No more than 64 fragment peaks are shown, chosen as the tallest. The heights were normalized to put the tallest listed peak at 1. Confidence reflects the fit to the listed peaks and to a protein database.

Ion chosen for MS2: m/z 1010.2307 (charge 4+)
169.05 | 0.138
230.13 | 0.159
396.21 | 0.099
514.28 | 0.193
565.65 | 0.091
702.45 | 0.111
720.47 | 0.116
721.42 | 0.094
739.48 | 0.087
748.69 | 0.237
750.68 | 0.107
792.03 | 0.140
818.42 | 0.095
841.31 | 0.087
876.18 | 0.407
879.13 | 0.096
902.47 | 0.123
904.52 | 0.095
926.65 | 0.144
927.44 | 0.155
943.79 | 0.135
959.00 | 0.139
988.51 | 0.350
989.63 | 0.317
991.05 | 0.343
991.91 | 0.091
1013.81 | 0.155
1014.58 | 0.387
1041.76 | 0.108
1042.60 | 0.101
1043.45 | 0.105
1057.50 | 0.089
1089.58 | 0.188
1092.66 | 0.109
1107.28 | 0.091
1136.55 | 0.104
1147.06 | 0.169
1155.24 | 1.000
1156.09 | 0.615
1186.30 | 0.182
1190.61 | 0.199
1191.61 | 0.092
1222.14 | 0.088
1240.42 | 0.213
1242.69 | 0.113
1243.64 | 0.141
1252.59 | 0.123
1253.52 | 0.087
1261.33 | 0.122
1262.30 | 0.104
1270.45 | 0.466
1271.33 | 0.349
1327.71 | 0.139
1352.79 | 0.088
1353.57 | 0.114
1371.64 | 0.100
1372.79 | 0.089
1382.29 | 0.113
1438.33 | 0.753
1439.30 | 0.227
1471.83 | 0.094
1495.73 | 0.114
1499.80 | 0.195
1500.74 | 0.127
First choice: TQSEESRPQSLQQPATSTTETPASPAHTTPQTQNTSGR
Probability correct: 99%
PTMs: none
Intensity explained: 45%
Backbone bonds with an ion: 17 of 37
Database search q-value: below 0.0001
Protein match: Cyclic AMP-dependent transcription factor ATF-2 (Atf2, P16951)
Organism: Mus musculus
Stretches of unproven order: T1-Q2, S3-E5, S6-R7, P8-Q9, S10-L11, P14-A15, T16-T18, E20-T21, P22-A23, P25-A26, P30-R38
What each peak is: {"1155.24": "y33^3", "1270.45": "y25^2 or y36^3", "876.18": "y17^2", "988.51": "y9", "991.05": "y19^2", "748.69": "y14^2", "1190.61": "y11", "1499.80": "b13", "1089.58": "y10", "1186.30": "y23^2", "230.13": "b2", "926.65": "y18^2 or y27-H2O^3", "1243.64": "b11", "792.03": "y15^2", "1327.71": "y12", "1500.74": "b13 M+1", "1261.33": "y25-H2O^2", "1495.73": "y14", "1041.76": "y20^2", "750.68": "b13^2", "1043.45": "b9", "1371.64": "b12", "818.42": "b7", "1191.61": "y11 M+1", "1372.79": "b12 M+1"}

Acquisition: Species of origin: Mus musculus. The proteins were cleaved with trypsin. Fragments were measured at unit resolution, so match them within 0.5 m/z.